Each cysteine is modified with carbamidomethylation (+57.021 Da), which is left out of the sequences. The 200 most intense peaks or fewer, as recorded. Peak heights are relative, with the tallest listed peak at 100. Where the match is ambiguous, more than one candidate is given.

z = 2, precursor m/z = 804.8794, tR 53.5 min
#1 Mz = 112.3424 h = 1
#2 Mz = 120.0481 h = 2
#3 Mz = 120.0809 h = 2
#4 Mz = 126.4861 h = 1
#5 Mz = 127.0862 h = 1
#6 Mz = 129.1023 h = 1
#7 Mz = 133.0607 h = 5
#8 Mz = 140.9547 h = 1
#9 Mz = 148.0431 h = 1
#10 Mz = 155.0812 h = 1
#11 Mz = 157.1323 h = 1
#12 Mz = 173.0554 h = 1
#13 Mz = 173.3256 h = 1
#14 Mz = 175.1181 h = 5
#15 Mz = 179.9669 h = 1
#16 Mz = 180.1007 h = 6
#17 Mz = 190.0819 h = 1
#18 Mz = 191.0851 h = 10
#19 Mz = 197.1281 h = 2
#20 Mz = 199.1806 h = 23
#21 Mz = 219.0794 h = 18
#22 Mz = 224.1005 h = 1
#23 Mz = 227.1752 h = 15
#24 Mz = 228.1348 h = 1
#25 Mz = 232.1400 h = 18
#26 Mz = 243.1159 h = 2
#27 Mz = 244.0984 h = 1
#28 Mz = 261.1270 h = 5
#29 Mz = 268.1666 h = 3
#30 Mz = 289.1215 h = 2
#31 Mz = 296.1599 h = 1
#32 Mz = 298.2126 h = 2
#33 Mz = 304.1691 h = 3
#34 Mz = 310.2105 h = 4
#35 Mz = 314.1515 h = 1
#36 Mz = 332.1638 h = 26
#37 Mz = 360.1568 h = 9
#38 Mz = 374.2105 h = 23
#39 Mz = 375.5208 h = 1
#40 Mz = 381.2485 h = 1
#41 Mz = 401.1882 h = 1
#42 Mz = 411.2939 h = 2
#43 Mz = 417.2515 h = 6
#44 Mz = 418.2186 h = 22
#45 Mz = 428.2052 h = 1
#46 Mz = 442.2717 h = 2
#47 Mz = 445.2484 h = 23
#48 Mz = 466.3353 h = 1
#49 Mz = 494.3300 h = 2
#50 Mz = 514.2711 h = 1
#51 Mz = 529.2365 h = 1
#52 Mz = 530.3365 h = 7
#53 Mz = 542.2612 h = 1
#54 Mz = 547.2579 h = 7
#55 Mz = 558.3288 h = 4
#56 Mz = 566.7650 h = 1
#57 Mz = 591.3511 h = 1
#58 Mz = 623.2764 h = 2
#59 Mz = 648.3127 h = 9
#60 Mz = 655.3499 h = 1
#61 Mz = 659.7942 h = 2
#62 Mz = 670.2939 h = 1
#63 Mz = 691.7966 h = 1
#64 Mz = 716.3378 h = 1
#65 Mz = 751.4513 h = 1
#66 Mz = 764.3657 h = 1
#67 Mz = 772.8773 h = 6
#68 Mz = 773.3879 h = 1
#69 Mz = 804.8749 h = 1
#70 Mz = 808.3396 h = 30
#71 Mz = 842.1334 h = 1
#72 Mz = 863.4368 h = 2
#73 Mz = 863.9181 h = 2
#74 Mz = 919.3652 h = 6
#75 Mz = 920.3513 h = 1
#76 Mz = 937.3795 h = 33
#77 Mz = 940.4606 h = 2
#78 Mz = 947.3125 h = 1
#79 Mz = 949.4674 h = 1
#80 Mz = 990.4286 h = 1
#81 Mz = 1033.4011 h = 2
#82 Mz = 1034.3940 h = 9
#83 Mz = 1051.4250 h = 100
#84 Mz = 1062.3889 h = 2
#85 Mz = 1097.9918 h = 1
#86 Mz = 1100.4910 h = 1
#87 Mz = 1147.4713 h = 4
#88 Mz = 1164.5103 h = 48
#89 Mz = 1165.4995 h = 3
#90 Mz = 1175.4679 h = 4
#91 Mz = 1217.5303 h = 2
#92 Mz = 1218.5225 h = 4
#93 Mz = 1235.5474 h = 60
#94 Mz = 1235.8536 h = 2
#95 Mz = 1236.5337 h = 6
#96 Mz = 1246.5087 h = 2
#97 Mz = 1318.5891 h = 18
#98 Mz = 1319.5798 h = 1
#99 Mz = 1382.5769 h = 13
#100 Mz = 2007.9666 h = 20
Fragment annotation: [(1051.4250, "y8"), (1235.5474, "y10"), (1164.5103, "y9"), (937.3795, "y7"), (808.3396, "y6"), (332.1638, "int LM[+15.9949]A"), (445.2484, "b4"), (199.1806, "a2"), (374.2105, "b3"), (418.2186, "y3"), (232.1400, "y2"), (219.0794, "int M[+15.9949]A"), (1318.5891, "y11-CH4SO"), (227.1752, "b2"), (1382.5769, "y11"), (191.0851, "int M[+15.9949]A-CO"), (648.3127, "y5"), (1034.3940, "y8-NH3"), (547.2579, "y4"), (530.3365, "a5"), (772.8773, "prec-CH4SO^2+"), (417.2515, "a4"), (919.3652, "y7-H2O"), (175.1181, "y1"), (261.1270, "int LM[+15.9949]"), (558.3288, "b5"), (1147.4713, "y9-NH3"), (310.2105, "b3-CH4SO"), (1218.5225, "y10-NH3"), (494.3300, "b5-CH4SO"), (659.7942, "y11-CH4SO^2+"), (1217.5303, "y10-H2O"), (691.7966, "y11^2+"), (381.2485, "b4-CH4SO"), (401.1882, "y3-NH3"), (804.8749, "prec^2+"), (920.3513, "y7-NH3"), (655.3499, "b6-NH3"), (228.1348, "int LN")]
Peptide candidates: {"LLM[+15.9949]ALNECTEWGR": "high, 99%"}
Calculated mass: 1607.7436 Da; Error: +0.4 ppm; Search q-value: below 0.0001; Protein: AP complex subunit beta (SMACR_06034, A0A8S8ZAG0); Protein positions: 211-223; Organism: Sordaria macrospora; Observed mass: 1607.744 Da

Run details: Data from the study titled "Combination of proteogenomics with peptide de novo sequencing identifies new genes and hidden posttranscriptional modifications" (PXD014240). The sample is from Sordaria macrospora. Experimental condition: strain: R19027 (wild type); genotype: wild type; genome: PRJNA391581; material: mycelium; time: 7 days; medium: BMM liquid medium; method: trypsin digestion, pH 8. Proteolysis: trypsin.